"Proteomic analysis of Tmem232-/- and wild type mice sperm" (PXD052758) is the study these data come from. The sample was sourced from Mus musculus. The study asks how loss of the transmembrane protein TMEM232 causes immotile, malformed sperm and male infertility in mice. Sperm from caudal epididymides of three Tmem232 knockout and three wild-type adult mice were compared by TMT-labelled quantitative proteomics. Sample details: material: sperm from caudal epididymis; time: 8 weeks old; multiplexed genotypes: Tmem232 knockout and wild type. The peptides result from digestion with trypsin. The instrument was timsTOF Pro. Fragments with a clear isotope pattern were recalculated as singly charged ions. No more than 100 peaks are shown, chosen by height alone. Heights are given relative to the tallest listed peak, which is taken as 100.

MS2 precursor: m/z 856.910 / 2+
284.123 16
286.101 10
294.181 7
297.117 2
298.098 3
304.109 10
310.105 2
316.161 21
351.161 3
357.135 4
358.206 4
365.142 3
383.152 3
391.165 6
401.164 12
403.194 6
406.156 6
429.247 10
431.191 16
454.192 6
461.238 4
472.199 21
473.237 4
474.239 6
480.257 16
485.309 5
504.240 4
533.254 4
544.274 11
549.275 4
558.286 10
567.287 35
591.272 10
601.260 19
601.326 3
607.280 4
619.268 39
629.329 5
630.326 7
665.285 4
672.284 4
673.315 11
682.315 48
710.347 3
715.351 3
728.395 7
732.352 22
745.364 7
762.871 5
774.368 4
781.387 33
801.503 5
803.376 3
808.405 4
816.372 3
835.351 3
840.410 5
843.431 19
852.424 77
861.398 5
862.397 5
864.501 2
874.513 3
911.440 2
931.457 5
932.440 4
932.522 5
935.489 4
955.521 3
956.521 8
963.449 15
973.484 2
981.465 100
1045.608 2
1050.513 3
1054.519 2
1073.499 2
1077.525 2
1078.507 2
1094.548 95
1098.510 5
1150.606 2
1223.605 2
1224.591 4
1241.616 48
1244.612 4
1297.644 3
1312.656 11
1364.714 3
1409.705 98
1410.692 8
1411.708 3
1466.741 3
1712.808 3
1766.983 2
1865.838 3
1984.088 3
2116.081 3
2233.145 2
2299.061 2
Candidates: {"TSDPAFLEAVDSWFK": "firm"}
Modified residues: none
Formula: C80H113N17O25
Bonds covered: 12 of 14
Protein match: Beta-galactosidase-1-like protein (Glb1l, Q8VC60)
Species: Mus musculus
Precursor neutral mass: 1711.805 Da
Peak assignments: 981.465 [y8], 1409.705 [y12], 1094.548 [y9], 852.424 [y7], 682.315 [y5], 1241.616 [y10], 619.268 [b6], 567.287 [y4], 781.387 [y6], 732.352 [b7], 472.199 [b5], 601.260 [b6-18], 284.123 [int(DPA)], 480.257 [y3], 431.191 [int(DPAF)], 963.449 [y8-18], 401.164 [b4], 1312.656 [y11], 286.101 [b3-18], 591.272 [a6], 558.286 [int(PAFLE)], 429.247 [int(PAFL)], 304.109 [b3], 294.181 [y2], 454.192 [b5-18], 862.397 [b8 isotope], 629.329 [int(PAFLEA)], 861.398 [b8], 762.871 [y13^2], 1224.591 [y10-17], 461.238 [int(AFLE)], 932.440 [b9], 549.275 [y4-18], 665.285 [y5-17], 383.152 [b4-18], 1712.808 [precursor], 1223.605 [y10-18], 1077.525 [y9-17]